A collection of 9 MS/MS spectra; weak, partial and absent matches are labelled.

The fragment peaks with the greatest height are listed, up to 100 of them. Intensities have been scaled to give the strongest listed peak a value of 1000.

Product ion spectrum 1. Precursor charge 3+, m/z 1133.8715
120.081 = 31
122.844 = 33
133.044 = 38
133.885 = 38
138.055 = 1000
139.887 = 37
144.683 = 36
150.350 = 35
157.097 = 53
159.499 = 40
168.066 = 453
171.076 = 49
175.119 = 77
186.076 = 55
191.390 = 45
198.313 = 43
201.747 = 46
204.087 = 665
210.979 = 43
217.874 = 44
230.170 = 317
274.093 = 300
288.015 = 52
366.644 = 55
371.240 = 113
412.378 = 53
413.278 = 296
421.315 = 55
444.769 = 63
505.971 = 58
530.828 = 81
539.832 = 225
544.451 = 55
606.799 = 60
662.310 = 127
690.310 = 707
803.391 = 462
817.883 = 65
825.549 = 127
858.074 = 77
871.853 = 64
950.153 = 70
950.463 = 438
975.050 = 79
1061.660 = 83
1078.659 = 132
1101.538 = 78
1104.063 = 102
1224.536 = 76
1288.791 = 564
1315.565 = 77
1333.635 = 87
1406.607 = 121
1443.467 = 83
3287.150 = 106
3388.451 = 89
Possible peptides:
1. [TMT6plex]-NC[Carbamidomethyl]GEIFC[Carbamidomethyl]NAC[Carbamidomethyl]SDNELPLPSS[Phospho]PK[TMT6plex]PVR | 80%
2. [TMT6plex]-NC[Carbamidomethyl]GEIFC[Carbamidomethyl]NAC[Carbamidomethyl]SDNELPLPS[Phospho]SPK[TMT6plex]PVR | 10%
Assignments under the best match: 690.310 is b4, 1288.791 is y10-98, 803.391 is b5, 950.463 is b6, 230.170 is whole tag, 413.278 is y5^2+, 539.832 is y8-98^2+, 1078.659 is y8-98, 662.310 is a4, 825.549 is y5, 371.240 is y3, 175.119 is y1, 1224.536 is b8, 133.044 is imm C(cam), 120.081 is imm F

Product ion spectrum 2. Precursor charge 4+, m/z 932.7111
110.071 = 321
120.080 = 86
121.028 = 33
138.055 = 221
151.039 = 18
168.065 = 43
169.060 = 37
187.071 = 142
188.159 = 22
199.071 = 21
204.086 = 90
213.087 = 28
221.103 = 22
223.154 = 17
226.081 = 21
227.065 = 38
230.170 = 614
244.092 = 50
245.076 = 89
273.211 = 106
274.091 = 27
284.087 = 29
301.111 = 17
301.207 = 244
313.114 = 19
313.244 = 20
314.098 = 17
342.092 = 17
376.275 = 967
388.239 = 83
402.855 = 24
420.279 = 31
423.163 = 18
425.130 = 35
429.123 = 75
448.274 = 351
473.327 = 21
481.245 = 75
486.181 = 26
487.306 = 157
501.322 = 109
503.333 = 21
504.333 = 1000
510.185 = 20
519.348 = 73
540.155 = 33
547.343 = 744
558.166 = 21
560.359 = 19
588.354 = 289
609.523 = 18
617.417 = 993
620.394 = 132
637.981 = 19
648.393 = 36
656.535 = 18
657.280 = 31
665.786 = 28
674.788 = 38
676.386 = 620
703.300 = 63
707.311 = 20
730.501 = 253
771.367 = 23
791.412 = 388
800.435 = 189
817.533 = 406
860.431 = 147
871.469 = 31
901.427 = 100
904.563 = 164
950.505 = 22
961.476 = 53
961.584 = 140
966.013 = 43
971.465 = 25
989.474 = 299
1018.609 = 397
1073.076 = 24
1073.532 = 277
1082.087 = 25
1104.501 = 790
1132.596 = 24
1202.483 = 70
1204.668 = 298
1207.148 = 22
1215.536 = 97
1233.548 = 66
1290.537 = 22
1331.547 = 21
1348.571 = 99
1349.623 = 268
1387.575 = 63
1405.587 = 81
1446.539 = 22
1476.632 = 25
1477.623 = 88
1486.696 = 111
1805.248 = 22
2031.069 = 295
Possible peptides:
1. [TMT6plex]-ASLSPDASDFEHITAETPSRPLSSTS[Phospho]NPFK[TMT6plex] | 50%
2. [TMT6plex]-ASLSPDASDFEHITAETPSRPLS[Phospho]STSNPFK[TMT6plex] | 10%
3. [TMT6plex]-ASLSPDASDFEHITAET[Phospho]PSRPLSSTSNPFK[TMT6plex] | 10%
4. [TMT6plex]-ASLSPDASDFEHITAETPSRPLSS[Phospho]TSNPFK[TMT6plex] | 5%
Assignments under the best match: 376.275 is y1, 230.170 is whole tag, 110.071 is imm H, 2031.069 is y17-98, 588.354 is b4, 1073.532 is b9, 301.207 is b1, 800.435 is b6, 620.394 is y3, 1486.696 is b12, 501.322 is b3, 273.211 is a1, 120.080 is imm F, 388.239 is b2, 871.469 is b7, 486.181 is int(PDASD), 473.327 is a3, 560.359 is a4

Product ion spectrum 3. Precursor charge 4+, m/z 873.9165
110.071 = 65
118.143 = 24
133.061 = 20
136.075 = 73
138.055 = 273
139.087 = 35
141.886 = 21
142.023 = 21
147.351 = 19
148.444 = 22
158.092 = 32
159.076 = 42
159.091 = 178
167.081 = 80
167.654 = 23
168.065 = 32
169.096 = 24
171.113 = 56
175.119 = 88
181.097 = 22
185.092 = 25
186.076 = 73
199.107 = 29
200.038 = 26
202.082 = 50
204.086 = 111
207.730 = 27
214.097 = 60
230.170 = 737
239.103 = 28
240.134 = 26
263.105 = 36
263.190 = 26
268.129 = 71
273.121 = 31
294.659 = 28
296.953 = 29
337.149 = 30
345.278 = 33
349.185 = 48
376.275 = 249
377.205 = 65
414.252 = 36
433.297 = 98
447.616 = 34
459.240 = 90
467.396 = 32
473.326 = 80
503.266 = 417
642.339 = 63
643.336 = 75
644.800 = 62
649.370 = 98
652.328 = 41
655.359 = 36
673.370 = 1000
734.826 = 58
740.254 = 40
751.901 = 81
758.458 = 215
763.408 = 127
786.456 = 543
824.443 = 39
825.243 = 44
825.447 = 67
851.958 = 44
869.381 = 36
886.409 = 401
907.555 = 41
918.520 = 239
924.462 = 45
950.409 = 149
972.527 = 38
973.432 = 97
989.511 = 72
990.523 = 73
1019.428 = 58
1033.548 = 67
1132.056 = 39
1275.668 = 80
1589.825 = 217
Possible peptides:
1. [TMT6plex]-M[Oxidation]TNNEDSLS[Phospho]PTSSTLSNLELDAAEK[TMT6plex]DR | 55%
2. [TMT6plex]-M[Oxidation]TNNEDS[Phospho]LSPTSSTLSNLELDAAEK[TMT6plex]DR | 20%
3. [TMT6plex]-M[Oxidation]TNNEDSLSPT[Phospho]SSTLSNLELDAAEK[TMT6plex]DR | 5%
Assignments under the best match: 230.170 is whole tag, 886.409 is b6-64, 918.520 is y6, 1589.825 is y12, 950.409 is b6, 175.119 is y1, 751.901 is y11^2+, 1275.668 is y9, 989.511 is y16^2+, 1033.548 is y7, 377.205 is b1, 642.339 is b4-64, 1019.428 is b7-18, 851.958 is y13^2+, 414.252 is b2-64, 158.092 is y1-17, 273.121 is y2-17

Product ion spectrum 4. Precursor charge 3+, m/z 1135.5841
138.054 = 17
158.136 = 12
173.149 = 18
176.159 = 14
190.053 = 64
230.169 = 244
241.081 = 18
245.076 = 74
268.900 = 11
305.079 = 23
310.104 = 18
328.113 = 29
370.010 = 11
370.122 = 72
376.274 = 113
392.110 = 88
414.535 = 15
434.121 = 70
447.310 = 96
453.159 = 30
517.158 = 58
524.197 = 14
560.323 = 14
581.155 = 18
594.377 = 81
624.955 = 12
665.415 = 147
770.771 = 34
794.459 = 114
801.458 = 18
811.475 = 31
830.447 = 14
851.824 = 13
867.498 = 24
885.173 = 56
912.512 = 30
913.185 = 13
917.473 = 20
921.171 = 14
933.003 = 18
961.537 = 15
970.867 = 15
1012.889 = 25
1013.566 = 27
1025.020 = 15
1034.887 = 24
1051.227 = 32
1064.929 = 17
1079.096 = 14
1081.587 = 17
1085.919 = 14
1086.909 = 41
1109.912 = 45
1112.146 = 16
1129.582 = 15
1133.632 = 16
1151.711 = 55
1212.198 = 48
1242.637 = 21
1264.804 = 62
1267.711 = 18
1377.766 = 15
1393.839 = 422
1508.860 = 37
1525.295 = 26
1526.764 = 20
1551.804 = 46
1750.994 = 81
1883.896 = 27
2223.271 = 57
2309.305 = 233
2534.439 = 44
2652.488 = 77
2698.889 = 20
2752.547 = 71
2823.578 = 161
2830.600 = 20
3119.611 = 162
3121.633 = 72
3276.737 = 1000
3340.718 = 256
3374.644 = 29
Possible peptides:
1. [Acetyl]-M[Oxidation]DEM[Oxidation]ATTQISK[TMT6plex]DELDELK[TMT6plex]EAFAK[TMT6plex] | 99%
PTMs: acetylation on the N-terminus, oxidation on M1, oxidation on M4, a TMT 6/10/11-plex tag on K11, a TMT 6/10/11-plex tag on K18 and a TMT 6/10/11-plex tag on K23
Monoisotopic mass: 3403.7347 Da
Bonds covered: 18 of 22
Assignments: 1393.839 is y8, 230.169 is whole tag, 665.415 is y4, 794.459 is y5, 376.274 is y1, 447.310 is y2, 392.110 is int(DEM[Oxidation]), 594.377 is y3, 1750.994 is y11, 2652.488 is y17, 370.122 is b3-64, 434.121 is b3, 190.053 is b1, 1264.804 is y7, 517.158 is b4-64, 2223.271 is y13, 1151.711 is y6, 1212.198 is y15^2+, 2534.439 is y16-17, 1508.860 is y9, 811.475 is y10^2+, 305.079 is b2, 241.081 is b2-64, 1267.711 is y16-17^2+, 581.155 is b4, 1112.146 is y13^2+, 1129.582 is precursor-18^3+, 560.323 is int(SK[TMT6plex]D)

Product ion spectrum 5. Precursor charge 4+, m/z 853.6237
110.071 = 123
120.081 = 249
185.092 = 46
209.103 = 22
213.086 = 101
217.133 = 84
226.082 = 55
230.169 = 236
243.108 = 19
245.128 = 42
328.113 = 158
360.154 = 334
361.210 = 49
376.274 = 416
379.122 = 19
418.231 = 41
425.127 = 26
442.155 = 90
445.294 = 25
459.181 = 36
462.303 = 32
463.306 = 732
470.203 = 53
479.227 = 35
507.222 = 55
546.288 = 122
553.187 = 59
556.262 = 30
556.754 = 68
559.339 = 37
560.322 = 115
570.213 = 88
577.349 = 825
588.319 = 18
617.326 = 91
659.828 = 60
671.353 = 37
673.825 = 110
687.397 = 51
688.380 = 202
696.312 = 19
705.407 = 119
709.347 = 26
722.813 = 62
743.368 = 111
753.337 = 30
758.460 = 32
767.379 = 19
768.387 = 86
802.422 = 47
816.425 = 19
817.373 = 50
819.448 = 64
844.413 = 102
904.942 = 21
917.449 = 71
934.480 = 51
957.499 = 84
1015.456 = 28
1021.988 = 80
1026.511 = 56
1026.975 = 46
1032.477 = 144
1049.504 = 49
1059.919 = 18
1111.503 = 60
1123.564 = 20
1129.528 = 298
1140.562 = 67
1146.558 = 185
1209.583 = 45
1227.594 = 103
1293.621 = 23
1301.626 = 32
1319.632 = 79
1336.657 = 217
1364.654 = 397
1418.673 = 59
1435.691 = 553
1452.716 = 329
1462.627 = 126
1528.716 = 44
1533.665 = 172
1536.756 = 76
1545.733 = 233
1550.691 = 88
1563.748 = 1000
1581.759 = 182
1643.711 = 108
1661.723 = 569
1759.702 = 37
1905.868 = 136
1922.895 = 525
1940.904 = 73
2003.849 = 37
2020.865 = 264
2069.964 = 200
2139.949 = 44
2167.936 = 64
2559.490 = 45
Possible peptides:
1. [TMT6plex]-MGQAGS[Phospho]TISNS[Phospho]HAQPFDFPDDNQNSK[TMT6plex] | 40%
2. [TMT6plex]-MGQAGS[Phospho]TIS[Phospho]NSHAQPFDFPDDNQNSK[TMT6plex] | 35%
3. [TMT6plex]-MGQAGST[Phospho]ISNS[Phospho]HAQPFDFPDDNQNSK[TMT6plex] | 10%
4. [TMT6plex]-MGQAGST[Phospho]IS[Phospho]NSHAQPFDFPDDNQNSK[TMT6plex] | 10%
Assignments under the best match: 577.349 is y3, 463.306 is y2, 1661.723 is b14-98, 376.274 is y1, 360.154 is int(PFD), 1129.528 is y8-17, 2020.865 is b17-98, 120.081 is imm F, 230.169 is whole tag, 688.380 is y4-17, 1146.558 is y8, 1533.665 is b13-98, 328.113 is int(PDD), 1032.477 is y7-17, 1462.627 is b12-98, 110.071 is imm H, 546.288 is b3, 705.407 is y4, 560.322 is y3-17, 743.368 is b6-98, 844.413 is b7-98, 213.086 is int(PD), 617.326 is b4, 442.155 is int(PDDN), 570.213 is int(PDDNQ), 957.499 is b8-98, 217.133 is int(PF-28), 917.449 is y6-17, 2167.936 is b18-98, 819.448 is y5, 507.222 is int(PFDF), 687.397 is y4-18, 934.480 is y6, 1049.504 is y7, 361.210 is b1, 802.422 is y5-17, 185.092 is int(PD-28), 245.128 is int(PF), 418.231 is b2, 559.339 is y3-18, 1759.702 is b14, 445.294 is y2-18, 1293.621 is y9, 209.103 is int(HA), 243.108 is int(NQ), 696.312 is y10-17^2+, 1059.919 is b17^2+

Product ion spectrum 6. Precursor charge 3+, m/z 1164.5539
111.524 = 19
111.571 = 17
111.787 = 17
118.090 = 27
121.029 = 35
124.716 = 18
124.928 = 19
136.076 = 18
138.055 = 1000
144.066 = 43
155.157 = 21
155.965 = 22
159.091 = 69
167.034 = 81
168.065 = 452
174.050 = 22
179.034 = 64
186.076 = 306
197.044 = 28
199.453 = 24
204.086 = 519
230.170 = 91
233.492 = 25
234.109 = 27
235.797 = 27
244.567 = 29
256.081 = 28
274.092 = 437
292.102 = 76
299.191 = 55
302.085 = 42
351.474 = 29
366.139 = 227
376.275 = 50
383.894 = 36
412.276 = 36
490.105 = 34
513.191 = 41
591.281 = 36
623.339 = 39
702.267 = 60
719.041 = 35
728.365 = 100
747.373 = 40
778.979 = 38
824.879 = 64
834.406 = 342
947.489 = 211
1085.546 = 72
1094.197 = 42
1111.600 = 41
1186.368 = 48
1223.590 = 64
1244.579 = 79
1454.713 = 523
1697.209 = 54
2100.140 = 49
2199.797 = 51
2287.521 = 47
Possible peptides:
1. [TMT6plex]-S[Phospho]LLQSEQQPSWTDDLPLC[Carbamidomethyl]HLSGVGSASNR | 85%
PTMs: a TMT 6/10/11-plex tag on the N-terminus, phosphorylation on S1 and carbamidomethylation on C18
Monoisotopic mass: 3490.6391 Da
Bonds covered: 8 of 28
Assignments: 1454.713 is y14, 834.406 is y9, 947.489 is y10, 230.170 is whole tag, 1244.579 is y12, 159.091 is imm W, 1223.590 is b8, 747.373 is y8, 623.339 is b3, 591.281 is y6, 412.276 is b2-98

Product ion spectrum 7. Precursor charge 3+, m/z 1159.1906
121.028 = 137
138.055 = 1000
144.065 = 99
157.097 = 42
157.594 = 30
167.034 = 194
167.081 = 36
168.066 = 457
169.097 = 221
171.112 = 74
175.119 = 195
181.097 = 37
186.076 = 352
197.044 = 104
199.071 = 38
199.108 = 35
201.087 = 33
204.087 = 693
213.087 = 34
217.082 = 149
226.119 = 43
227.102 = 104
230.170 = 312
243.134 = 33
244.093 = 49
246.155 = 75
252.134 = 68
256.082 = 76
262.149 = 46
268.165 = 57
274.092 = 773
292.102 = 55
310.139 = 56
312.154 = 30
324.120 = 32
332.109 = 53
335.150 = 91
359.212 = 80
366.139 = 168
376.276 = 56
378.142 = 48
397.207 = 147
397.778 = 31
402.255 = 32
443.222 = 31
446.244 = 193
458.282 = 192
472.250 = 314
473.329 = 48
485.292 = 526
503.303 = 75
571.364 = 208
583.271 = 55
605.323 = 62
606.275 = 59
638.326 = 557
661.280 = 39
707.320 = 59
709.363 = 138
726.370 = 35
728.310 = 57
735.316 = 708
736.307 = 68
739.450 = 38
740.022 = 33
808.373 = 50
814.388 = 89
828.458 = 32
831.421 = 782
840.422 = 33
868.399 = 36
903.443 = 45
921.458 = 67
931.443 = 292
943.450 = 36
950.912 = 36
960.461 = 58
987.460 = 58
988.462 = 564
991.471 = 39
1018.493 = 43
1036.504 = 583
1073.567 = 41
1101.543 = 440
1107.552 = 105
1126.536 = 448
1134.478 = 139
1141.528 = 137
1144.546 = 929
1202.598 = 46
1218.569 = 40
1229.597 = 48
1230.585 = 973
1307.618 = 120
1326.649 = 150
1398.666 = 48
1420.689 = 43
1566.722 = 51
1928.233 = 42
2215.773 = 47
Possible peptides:
1. [TMT6plex]-ATT[Phospho]PQLTDVSEDLDQQS[Phospho]LPSEPEETLSR | 70%
2. [TMT6plex]-ATT[Phospho]PQLT[Phospho]DVSEDLDQQSLPSEPEETLSR | 15%
Assignments under the best match: 1144.546 is y10, 831.421 is y7, 485.292 is b3-98, 1126.536 is precursor-98^3+, 230.170 is whole tag, 175.119 is y1, 1326.649 is y12-98, 814.388 is y7-17, 921.458 is b6, 605.323 is y5, 960.461 is y8, 583.271 is b3, 332.109 is int(SED), 808.373 is b5, 378.142 is int(S[Phospho]LP), 262.149 is y2, 903.443 is b6-18, 943.450 is y8-17, 402.255 is b2

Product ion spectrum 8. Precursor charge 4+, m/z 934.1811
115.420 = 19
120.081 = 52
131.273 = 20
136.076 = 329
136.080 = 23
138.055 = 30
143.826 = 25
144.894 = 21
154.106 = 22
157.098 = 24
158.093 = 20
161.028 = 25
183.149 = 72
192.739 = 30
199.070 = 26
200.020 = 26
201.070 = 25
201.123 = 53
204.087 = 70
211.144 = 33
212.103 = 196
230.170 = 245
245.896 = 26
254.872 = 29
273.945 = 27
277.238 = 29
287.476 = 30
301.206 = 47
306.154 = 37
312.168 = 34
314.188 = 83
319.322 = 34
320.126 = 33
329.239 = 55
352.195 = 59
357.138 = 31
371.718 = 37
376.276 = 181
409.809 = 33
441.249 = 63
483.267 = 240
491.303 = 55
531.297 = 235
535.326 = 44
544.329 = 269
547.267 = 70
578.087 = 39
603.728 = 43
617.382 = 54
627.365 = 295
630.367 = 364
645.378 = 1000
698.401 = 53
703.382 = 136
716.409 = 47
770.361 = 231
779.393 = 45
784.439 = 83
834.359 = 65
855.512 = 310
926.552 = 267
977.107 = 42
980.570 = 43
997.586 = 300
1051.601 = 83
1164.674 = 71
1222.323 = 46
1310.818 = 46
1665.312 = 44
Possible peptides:
1. [TMT6plex]-VSQTPIAAGTGPNFSLSDLESSSYYSMS[Phospho]PGAM[Oxidation]R | 60%
2. [TMT6plex]-VSQTPIAAGTGPNFSLSDLESSSYYS[Phospho]MSPGAM[Oxidation]R | 15%
Assignments under the best match: 645.378 is b4, 136.076 is imm Y, 855.512 is b6, 997.586 is b8, 627.365 is b4-18, 544.329 is b3, 926.552 is b7, 230.170 is whole tag, 483.267 is y5-64, 212.103 is int(PN), 183.149 is int(PI-28), 547.267 is y5, 834.359 is y8-98, 329.239 is b1, 617.382 is a4, 201.123 is int(SL), 120.081 is imm F, 980.570 is b8-17, 211.144 is int(PI), 158.093 is y1-17

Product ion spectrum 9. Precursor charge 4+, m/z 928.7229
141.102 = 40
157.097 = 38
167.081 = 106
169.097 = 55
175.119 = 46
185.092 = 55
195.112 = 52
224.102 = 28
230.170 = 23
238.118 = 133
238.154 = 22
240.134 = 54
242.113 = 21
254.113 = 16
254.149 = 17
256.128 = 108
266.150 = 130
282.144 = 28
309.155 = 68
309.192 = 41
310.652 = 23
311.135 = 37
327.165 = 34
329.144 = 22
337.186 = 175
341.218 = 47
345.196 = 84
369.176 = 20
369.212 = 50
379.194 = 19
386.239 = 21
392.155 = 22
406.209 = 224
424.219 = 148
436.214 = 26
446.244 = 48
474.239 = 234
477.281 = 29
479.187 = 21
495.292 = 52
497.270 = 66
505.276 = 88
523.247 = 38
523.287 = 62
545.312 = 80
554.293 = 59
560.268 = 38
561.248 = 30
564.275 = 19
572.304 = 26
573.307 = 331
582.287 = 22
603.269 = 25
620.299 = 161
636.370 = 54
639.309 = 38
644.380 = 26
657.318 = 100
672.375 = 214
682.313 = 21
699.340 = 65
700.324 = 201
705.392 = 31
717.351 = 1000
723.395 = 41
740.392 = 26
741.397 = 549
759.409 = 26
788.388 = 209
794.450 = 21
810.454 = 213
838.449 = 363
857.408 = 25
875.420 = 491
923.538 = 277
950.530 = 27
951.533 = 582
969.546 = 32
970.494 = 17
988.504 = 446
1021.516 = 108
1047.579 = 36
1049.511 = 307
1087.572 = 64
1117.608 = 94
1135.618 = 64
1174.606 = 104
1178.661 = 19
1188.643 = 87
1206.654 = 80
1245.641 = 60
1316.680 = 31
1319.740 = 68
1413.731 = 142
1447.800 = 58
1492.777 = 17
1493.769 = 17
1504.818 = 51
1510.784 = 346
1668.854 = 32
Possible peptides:
1. [TMT6plex]-DEVVS[Phospho]PLPSALQGPSGSLSAPPAASVISAPPSSSSR | 99%
PTMs: a TMT 6/10/11-plex tag on the N-terminus and phosphorylation on S5
Monoisotopic mass: 3710.8607 Da
Bonds covered: 20 of 35
Assignments: 717.351 is y7, 951.533 is b7-98, 741.397 is b5-98, 875.420 is y9, 988.504 is y10, 838.449 is b6-98, 1510.784 is y16, 573.307 is b3, 1049.511 is b7, 474.239 is b2, 672.375 is b4, 788.388 is y8, 700.324 is y7-17, 337.186 is int(APPA), 620.299 is y6, 424.219 is int(PPAAS), 1413.731 is y15, 238.118 is int(PSA-18), 266.150 is int(APP), 256.128 is int(PSA), 1021.516 is a7, 167.081 is int(PS-18), 1174.606 is y12, 345.196 is b1, 1206.654 is b10-98, 545.312 is a3, 1319.740 is b11-98, 497.270 is int(PSALQ), 699.340 is y7-18, 1135.618 is b9-98, 1087.572 is y11, 523.287 is int(PPAASV), 1245.641 is y13, 554.293 is int(PSALQG), 1447.800 is b12-98, 169.097 is int(AP), 185.092 is int(PS), 240.134 is int(PAA), 195.112 is int(PP), 1504.818 is b13-98, 369.212 is int(LPSA), 446.244 is a2, 175.119 is y1, 141.102 is int(AP-28), 523.247 is y5, 157.097 is int(PS-28), 327.165 is int(PAAS), 1668.854 is y18, 1316.680 is y14, 282.144 is int(PPS), 224.102 is int(GPS-18), 436.214 is y4, 644.380 is a4, 603.269 is y6-17, 857.408 is y9-18, 310.652 is y6^2+, 230.170 is whole tag, 329.144 is int(PSGS), 242.113 is int(GPS), 369.176 is int(PPSS), 1493.769 is y16-17, 1492.777 is y16-18, 970.494 is y10-18

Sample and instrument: Origin (species): Homo sapiens. The study examines early signaling and protein abundance changes during epithelial-mesenchymal transition of human induced pluripotent stem cell-derived retinal pigment epithelium monolayers. EMT was induced by enzymatic dissociation or by co-treatment with TGF-beta and TNF-alpha, and the proteome and phosphoproteome were measured at 1 hour and 12 hours. Ten samples were multiplexed with TMT 10-plex. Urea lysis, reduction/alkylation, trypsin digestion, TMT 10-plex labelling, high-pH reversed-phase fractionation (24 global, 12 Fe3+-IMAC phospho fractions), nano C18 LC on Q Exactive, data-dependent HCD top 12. Peptides were produced with trypsin as the protease. Instrument = Q Exactive. The peak lists were processed by MaxQuant, which moves fragments of known charge to their 1+ m/z.